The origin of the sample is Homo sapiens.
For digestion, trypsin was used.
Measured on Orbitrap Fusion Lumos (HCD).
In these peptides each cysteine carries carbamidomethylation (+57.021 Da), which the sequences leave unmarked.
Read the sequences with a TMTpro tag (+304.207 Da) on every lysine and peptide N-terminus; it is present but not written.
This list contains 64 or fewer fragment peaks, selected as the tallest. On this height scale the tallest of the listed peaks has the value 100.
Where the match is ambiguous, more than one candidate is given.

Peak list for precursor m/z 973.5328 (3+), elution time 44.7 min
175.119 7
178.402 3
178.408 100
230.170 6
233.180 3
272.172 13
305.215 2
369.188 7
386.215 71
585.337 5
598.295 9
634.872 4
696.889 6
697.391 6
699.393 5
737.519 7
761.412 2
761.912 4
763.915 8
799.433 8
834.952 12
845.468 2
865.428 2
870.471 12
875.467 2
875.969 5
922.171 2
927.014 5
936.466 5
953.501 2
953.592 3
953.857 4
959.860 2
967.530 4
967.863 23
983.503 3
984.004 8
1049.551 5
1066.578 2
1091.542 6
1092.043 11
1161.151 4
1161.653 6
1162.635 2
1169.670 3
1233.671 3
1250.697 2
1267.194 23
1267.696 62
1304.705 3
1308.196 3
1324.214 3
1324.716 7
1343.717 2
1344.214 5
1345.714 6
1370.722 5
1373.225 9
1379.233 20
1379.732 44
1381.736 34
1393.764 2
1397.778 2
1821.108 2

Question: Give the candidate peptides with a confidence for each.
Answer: {"KSESEVEEAAAIIAQRPDNPR": "very high, 99%"}

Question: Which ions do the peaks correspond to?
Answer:
| m/z | ion |
|---|---|
| 175.12 | y1 |
| 272.17 | y2 |
| 386.22 | y3 |
| 598.30 | y5 |
| 953.50 | y8 |
| 1066.58 | y9 |
| 1250.70 | y11 |
| 696.89 | y13^2 |
| 761.41 | y14^2 |
| 875.47 | y16^2 |
| 983.50 | y18^2 |
| 1091.54 | y20^2 |
| 737.52 | b1 |
| 953.59 | b3 |
| 1169.67 | b5 |
| 585.34 | b5^2 |
| 634.87 | b6^2 |
| 1397.78 | b7 |
| 699.39 | b7^2 |
| 763.92 | b8^2 |
| 799.43 | b9^2 |
| 834.95 | b10^2 |
| 870.47 | b11^2 |
| 927.01 | b12^2 |
| 1161.15 | b16^2 |
| 1267.19 | b18^2 |
| 1324.21 | b19^2 |
| 369.19 | y3-NH3 |
| 865.43 | y7-NH3 |
| 936.47 | y8-NH3 |
| 1049.55 | y9-NH3 |
| 1161.65 | y10-H2O |
| 1162.64 | y10-NH3 |
| 1233.67 | y11-NH3 |
| 1304.71 | y12-NH3 |
| 967.53 | precursor-H2O^3 |
| 967.86 | precursor-NH3^3 |
| 305.22 | intact tag |
| 697.39 | y13^2 iso1 |
| 761.91 | y14^2 iso1 |
| 1092.04 | y20^2 iso1 |
| 1267.70 | b18^2 iso1 |
| 1324.72 | b19^2 iso1 |